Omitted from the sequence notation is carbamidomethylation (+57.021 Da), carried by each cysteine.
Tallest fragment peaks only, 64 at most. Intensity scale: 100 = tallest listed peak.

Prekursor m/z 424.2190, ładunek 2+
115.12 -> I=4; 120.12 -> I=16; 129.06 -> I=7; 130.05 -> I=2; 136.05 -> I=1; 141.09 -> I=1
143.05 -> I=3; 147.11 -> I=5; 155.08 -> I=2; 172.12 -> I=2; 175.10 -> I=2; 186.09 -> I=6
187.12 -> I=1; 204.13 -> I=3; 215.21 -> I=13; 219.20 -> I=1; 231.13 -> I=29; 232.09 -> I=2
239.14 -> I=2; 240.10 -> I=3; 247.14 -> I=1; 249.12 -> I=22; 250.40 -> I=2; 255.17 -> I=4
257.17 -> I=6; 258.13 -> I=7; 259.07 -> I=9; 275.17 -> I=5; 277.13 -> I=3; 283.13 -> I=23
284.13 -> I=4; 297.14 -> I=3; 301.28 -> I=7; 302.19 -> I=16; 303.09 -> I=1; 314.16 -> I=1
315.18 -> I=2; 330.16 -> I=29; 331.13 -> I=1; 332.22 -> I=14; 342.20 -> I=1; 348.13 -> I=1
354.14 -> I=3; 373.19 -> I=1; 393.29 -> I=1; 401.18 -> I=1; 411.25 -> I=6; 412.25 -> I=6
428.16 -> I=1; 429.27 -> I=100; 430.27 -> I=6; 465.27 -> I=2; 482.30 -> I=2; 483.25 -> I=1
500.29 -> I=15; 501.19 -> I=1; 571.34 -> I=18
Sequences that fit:
- EFAAPGQK: confident
Theoretical neutral mass: 846.4236 Da; Neutral mass: 846.423 Da; Residues whose order the peaks leave open: E1-F2
Ions assigned: 147.11 is y1; 275.17 is y2; 332.22 is y3; 429.27 is y4; 215.21 is y4^2; 500.29 is y5; 571.34 is y6; 277.13 is b2; 257.17 is y2-H2O; 258.13 is y2-NH3; 411.25 is y4-H2O; 482.30 is y5-H2O; 259.07 is b2-H2O; 330.16 is b3-H2O; 249.12 is a2; 120.12 is F immonium; 430.27 is y4 isotope; 501.19 is y5 isotope

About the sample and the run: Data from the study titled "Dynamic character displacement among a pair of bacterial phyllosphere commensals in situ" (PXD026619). The study covers Rhizobium sp. Leaf68 and Sphingomonas sp. Leaf257. Proteins were digested with trypsin. These are HCD spectra acquired on Orbitrap Fusion. Low-resolution MS/MS; allow 0.5 m/z on fragment masses.